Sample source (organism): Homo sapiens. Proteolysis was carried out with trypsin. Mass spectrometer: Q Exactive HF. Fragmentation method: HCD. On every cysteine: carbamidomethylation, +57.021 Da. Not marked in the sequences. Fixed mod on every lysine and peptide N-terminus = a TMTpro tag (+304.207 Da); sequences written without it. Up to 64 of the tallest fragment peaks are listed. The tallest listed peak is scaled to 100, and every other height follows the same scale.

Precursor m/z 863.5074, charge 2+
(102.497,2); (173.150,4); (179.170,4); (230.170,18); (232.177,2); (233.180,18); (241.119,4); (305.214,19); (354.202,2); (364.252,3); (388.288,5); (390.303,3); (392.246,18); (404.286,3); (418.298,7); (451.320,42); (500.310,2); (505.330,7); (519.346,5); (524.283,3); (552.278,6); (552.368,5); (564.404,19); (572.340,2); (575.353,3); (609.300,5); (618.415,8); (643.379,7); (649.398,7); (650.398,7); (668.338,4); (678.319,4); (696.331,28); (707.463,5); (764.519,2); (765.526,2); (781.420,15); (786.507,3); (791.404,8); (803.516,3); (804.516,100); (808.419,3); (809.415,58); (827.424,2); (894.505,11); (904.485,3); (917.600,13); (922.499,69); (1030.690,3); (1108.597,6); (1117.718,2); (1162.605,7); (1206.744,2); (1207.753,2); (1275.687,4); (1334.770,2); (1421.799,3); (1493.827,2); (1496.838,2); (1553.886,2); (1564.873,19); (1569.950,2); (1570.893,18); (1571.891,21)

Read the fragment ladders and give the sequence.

In neutral form, the 2+ precursor at m/z 863.5074 has a mass of 1725.000 Da.

With water plus a proton (19.018) as the starting point, the y ladder from the C-terminus reads:
y1 451.320: +432.302 = K(+304.21)
y2 564.404: +113.084 = L/I
y3 707.463: +143.059 = E(+14.02)
y4 804.516: +97.053 = P
y5 917.600: +113.084 = L/I
y6 1030.690: +113.090 = L/I
y7 1117.718: +87.028 = S
y9 1334.770: +217.052 = a gap, perhaps C(+57.02) + G
Final y -> MH+: 391.24 = S with the terminal +304.21

We read the b series from the N-terminus, starting from a proton (1.007):
b1 392.246: +391.239 = S with the terminal +304.21
b2 552.278: +160.032 = C(+57.02)
b3 609.300: +57.022 = G
b4 696.331: +87.031 = S
b5 809.415: +113.084 = L/I
b6 922.499: +113.084 = L/I
b? 1162.605: +240.106 = a gap that this step does not resolve
b? 1275.687: +113.082 = L/I
From the last b ion to the whole peptide (MH+ - H2O): 432.31 = K(+304.21)

The matching peptide is SCGSLLPE(me)LK; 1724.999 Da is its calculated mass. Note that the steps do not separate L from I.

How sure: 90%
Ion assignments:
mz,ion
451.320,y(1)
564.404,y(2)
707.463,y(3)
804.516,y(4)
917.600,y(5)
1030.690,y(6)
1117.718,y(7)
1334.770,y(9)
392.246,b(1)
552.278,b(2)
609.300,b(3)
696.331,b(4)
809.415,b(5)
922.499,b(6)
1162.605,b(8)
1275.687,b(9)
786.507,y(4)-H2O
678.319,b(4)-H2O
791.404,b(5)-H2O
904.485,b(6)-H2O
364.252,a(1)
524.283,a(2)
668.338,a(4)
781.420,a(5)
894.505,a(6)
241.119,int(PE(me))
354.202,int(LPE(me))
305.214,cleaved tag